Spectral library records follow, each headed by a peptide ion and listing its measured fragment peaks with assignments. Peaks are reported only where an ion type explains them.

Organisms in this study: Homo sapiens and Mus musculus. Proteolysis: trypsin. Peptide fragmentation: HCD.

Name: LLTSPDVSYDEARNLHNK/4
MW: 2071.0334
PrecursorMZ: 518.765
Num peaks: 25
110.0709 20 imm(H)
129.1022 24 y1-H2O
130.0860 15 y1-NH3
131.0811 15 y2^2+
136.0754 70 imm(Y)
147.1124 24 y1
161.0929 8 int TS-CO
171.0772 8 int TS-H2O
185.0918 9 int SP
189.0869 6 int TS
199.1803 100 a2
213.0869 20 int PD
227.1752 34 b2
261.1557 15 y2
397.2464 7 b4-H2O
491.2653 8 y8^2+
548.7771 15 y9^2+
553.2668 13 y14^3+
627.3348 9 b6
630.3102 19 y10^2+
673.8250 35 y11^2+
723.3568 15 y12^2+
780.8774 10 y13^2+
781.3751 13 b14^2+
829.3899 9 y14^2+
Certainty: confident

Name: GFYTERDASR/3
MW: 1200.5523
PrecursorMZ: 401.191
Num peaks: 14
112.0869 9 imm(R-NH3)
120.0807 79 imm(F)
136.0755 53 imm(Y)
175.1183 41 y1
177.1019 90 a2
245.1258 8 y2-NH3
262.1476 9 y2
302.6605 10 y5^2+
333.1877 16 y3
367.1833 11 y6^2+
417.7089 36 y7^2+
490.2329 12 y8-H2O^2+
499.2389 100 y8^2+
716.3376 10 y6-NH3
Certainty: confident

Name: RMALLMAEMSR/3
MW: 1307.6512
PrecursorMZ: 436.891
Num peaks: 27
157.1339 4 int AL-CO
158.0928 6 y1-NH3
173.0919 8 int AE-CO
175.0894 7 int MA-CO
175.1184 23 y1
185.1278 4 int AL
199.1809 6 int LL-CO
201.0872 11 int AE
203.0853 5 int MA
227.1758 7 int LL
245.1245 14 y2-NH3
262.1513 13 y2
359.1863 14 b3
376.1650 5 y3-NH3
393.1911 39 y3
444.2750 24 a4
472.2692 76 b4
504.2234 8 y4-H2O
522.2334 44 y4
557.3568 39 a5
585.3545 100 b5
593.2696 93 y5
688.4015 13 a6
698.3888 16 b6-H2O
716.3955 29 b6
724.3110 48 y6
787.4295 6 b7
Certainty: confident

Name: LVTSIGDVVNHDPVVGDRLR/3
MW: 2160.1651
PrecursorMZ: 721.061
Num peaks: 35
110.0712 12 imm(H)
171.0767 3 int TS-H2O
173.1278 4 int VT-CO
175.1197 6 y1
185.1647 52 a2
189.0877 3 int TS
201.1232 3 int VT
213.1596 28 b2
296.1971 3 b3-H2O
314.2064 6 b3
383.2290 8 b4-H2O
444.3047 5 y3
456.2746 20 y8^2+
582.3205 4 y10^2+
616.6622 4 y17^3+
639.3420 6 y11^2+
650.3462 14 y18^3+
683.3636 3 y19^3+
688.8721 13 y12^2+
715.0583 3 p-H2O^3+
738.4135 20 y13^2+
795.9208 12 y14^2+
815.4252 4 y15-H2O^2+
815.9186 7 y15-NH3^2+
824.4323 74 y15^2+
872.4584 4 y16-NH3^2+
880.9742 25 y16^2+
893.5384 10 y8-H2O
911.5430 39 y8
915.9791 3 y17-NH3^2+
924.4894 35 y17^2+
966.0079 8 y18-H2O^2+
966.5027 13 y18-NH3^2+
975.0124 100 y18^2+
1024.5439 8 y19^2+
Certainty: confident